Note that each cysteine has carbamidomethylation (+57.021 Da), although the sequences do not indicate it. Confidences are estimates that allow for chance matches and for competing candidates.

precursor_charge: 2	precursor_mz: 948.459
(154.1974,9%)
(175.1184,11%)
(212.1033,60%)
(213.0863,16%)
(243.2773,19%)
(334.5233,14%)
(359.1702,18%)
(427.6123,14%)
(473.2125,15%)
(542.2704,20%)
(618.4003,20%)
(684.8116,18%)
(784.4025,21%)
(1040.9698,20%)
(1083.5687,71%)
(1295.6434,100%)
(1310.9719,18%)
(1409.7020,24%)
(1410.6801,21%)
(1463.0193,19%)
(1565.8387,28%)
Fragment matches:
175.1184  y1
212.1033  int(PN)
213.0863  int(PD)
359.1702  int(PNF)
473.2125  int(PNFN)
542.2704  y4
784.4025  y6
1083.5687  y8
1295.6434  y10
1409.7020  y11
Peptide: GAPNFNPDWLIEYFGR [strong, 90%]
Theoretical neutral mass: 1894.9002 Da; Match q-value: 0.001; Neutral mass: 1894.903 Da; Peptide ends: one end was not made by the enzyme; Stretches of unproven order: G1-F5, P7-D8, W9-L10, I11-E12, Y13-G15

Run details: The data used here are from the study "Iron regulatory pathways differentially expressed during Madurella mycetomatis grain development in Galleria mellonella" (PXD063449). Sampled organism(s): Madurella mycetomatis. Sample conditions: strain: MM55; material: mycelia; treatment: iron limitation; time: 7 days; medium: iron-deplete yeast nitrogen base with glucose and glutamine, pH 6.5; extract: SDS lysate, FASP tryptic digest. Proteolytic enzyme: trypsin. Tandem mass spectra were obtained on Q Exactive by means of HCD fragmentation.